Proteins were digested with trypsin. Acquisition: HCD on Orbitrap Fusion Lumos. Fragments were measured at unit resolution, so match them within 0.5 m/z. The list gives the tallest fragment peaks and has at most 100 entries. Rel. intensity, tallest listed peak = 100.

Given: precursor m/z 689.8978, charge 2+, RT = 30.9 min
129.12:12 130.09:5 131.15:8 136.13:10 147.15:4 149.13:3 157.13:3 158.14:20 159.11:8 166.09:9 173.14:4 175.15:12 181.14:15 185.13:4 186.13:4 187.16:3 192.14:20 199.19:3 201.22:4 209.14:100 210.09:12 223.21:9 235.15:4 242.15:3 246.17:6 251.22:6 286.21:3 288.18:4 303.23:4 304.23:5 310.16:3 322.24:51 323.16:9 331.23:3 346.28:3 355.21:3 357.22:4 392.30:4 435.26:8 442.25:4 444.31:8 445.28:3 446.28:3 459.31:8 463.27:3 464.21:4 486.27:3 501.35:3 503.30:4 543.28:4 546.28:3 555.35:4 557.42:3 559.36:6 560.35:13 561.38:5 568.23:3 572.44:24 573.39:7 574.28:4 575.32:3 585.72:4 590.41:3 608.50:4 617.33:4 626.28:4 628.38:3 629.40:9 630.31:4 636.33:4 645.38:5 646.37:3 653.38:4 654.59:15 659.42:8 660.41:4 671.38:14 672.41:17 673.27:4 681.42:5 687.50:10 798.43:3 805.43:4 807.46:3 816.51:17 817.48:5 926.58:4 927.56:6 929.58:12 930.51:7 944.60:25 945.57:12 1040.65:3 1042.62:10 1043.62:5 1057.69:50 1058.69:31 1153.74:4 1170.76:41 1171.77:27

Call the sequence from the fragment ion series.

In neutral form, the 2+ precursor at m/z 689.8978 has a mass of 1377.781 Da.

y series (read from the C-terminus; start 19.018, water plus a proton):
y1 147.15: +128.13 = K/Q
y2 303.23: +156.08 = R
y(n) 459.31: +156.08 = a gap, perhaps R, or G + V
y(n) 572.44: +113.13 = L/I
y(n) 687.50: +115.06 = D
y(n) 816.51: +129.01 = E
y(n) 944.60: +128.09 = K/Q
y(n) 1057.69: +113.09 = L/I
y(n) 1170.76: +113.07 = L/I
Last y ion to MH+: 208.03 = a gap, perhaps A + H

Stepping through the b ions from the N-terminus, beginning from a proton (1.007):
b2 209.14: +208.13 = a gap, perhaps A + H
b3 322.24: +113.10 = L/I
b4 435.26: +113.02 = L/I
b(n) 807.46: +372.20 = possibly W + W

Together the steps give [208.13]LL(K/Q)EDL[156.08]R(K/Q), with each open stretch written as its mass. Mass does not tell L from I, so L stands for either.

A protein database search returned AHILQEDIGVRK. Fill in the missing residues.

AH weighs 208.096, for the gap of 208.13.
GV weighs 156.090, for the gap of 156.08.
The peptide's calculated mass is 1377.773 Da.

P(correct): 0.99
Fragment assignments: 147.15 = y1; 303.23 = y2; 459.31 = y4; 572.44 = y5; 687.50 = y6; 816.51 = y7; 944.60 = y8; 1057.69 = y9; 1170.76 = y10; 654.59 = y11^2; 209.14 = b2; 322.24 = b3; 435.26 = b4; 807.46 = b7; 129.12 = y1-18; 286.21 = y2-17; 798.43 = y7-18; 926.58 = y8-18; 927.56 = y8-17; 1040.65 = y9-17; 1153.74 = y10-17; 192.14 = b2-17; 304.23 = b3-18; 546.28 = b5-17; 181.14 = a2; 573.39 = y5 isotope; 817.48 = y7 isotope; 945.57 = y8 isotope; 1058.69 = y9 isotope; 1171.77 = y10 isotope